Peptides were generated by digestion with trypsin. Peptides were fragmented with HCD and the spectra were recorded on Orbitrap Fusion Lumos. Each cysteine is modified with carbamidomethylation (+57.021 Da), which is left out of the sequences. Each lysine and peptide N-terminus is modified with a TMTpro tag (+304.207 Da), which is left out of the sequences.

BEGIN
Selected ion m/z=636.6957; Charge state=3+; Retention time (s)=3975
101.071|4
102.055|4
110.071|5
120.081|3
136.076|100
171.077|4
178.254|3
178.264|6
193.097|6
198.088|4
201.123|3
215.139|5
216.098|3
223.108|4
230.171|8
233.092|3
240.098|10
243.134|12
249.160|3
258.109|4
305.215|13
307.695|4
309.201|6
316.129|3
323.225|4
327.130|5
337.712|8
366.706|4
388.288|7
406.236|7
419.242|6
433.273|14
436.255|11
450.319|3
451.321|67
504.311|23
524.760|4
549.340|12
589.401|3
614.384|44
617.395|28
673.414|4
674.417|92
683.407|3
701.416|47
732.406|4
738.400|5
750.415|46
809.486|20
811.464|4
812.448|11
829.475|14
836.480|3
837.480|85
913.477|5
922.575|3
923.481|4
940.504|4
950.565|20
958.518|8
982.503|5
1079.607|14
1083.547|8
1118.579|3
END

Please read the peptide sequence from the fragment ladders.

The precursor ion (m/z 636.6957, charge 3+) has a neutral mass of 1907.065 Da.

Starting from water plus a proton (19.018), the y series reads from the C-terminus:
y1 451.321: +432.303 = K(+304.21)
y2 614.384: +163.063 = Y
y3 701.416: +87.032 = S
y4 829.475: +128.059 = Q
y5 958.518: +129.043 = E
What is left from the last y ion to MH+: 949.55 = unidentified residues

For the b series, read from the N-terminus and start from a proton (1.007):
b1 433.273: +432.266 = Q with the terminal +304.21
b2 504.311: +71.038 = A
b3 617.395: +113.084 = L/I
b4 674.417: +57.022 = G
b5 837.480: +163.063 = Y
b6 950.565: +113.085 = L/I
b7 1079.607: +129.042 = E

Matched peptide: QALGYLEQSYK. Calculated mass: 1907.065 Da. The masses do not tell L from I, so that choice is not read from the ladders.

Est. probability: 99%
Peaks accounted for:
101.07: imm Q
102.06: imm E
136.08: imm Y
198.09: int(QS-H2O)
215.14: int(LE-CO)
216.10: int(QS)
240.10: int(EQ-H2O)
243.13: int(LE)
258.11: int(EQ)
305.22: tag ion
307.70: y2 2+
406.24: y4-H2O 2+
433.27: b1
451.32: y1
504.31: b2
589.40: a3
614.38: y2
617.40: b3
674.42: b4
683.41: y3-H2O
701.42: y3
809.49: a5
811.46: y4-H2O
812.45: y4-NH3
829.48: y4
837.48: b5
922.58: a6
940.50: y5-H2O
950.57: b6
958.52: y5
1079.61: b7